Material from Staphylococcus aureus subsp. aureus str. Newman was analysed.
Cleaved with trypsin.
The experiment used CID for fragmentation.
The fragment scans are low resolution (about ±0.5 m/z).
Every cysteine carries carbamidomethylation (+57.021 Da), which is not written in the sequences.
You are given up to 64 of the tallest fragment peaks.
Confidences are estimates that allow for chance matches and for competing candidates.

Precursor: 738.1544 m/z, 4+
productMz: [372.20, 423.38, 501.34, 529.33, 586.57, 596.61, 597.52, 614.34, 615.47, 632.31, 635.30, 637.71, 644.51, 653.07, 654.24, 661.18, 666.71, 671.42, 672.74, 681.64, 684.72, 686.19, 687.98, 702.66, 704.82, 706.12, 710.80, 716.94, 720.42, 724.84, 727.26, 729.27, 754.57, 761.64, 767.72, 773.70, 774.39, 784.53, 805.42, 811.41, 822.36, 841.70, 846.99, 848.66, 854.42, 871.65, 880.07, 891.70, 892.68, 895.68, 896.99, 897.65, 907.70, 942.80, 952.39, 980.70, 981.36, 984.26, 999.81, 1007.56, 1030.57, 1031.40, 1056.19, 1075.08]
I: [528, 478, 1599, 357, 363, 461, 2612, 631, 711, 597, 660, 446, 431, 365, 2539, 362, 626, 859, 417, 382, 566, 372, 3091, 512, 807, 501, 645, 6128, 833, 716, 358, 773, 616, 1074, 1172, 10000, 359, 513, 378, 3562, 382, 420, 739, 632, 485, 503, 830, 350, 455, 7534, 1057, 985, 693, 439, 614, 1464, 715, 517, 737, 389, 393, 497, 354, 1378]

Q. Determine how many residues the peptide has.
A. A total of 28 residues.

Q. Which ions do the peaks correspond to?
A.
846.99  y16++
895.68  y17++
597.52  y17+++
980.70  y19++
654.24  y19+++
687.98  y20+++
1075.08  y21++
716.94  y21+++
773.70  y23+++
811.41  y24+++
632.31  b5+
671.42  b6-H2O+
880.07  b17-H2O++

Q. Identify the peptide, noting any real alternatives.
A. EMEEIGLSTGLPLVLHGGTGIPTK[Label:13C(6)15N(2)]DIQK[Label:13C(6)15N(2)]
ID confidence: 0.99
Next best: none

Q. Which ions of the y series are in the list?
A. y16, y17, y19, y20, y21, y23 and y24.

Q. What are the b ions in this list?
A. b5.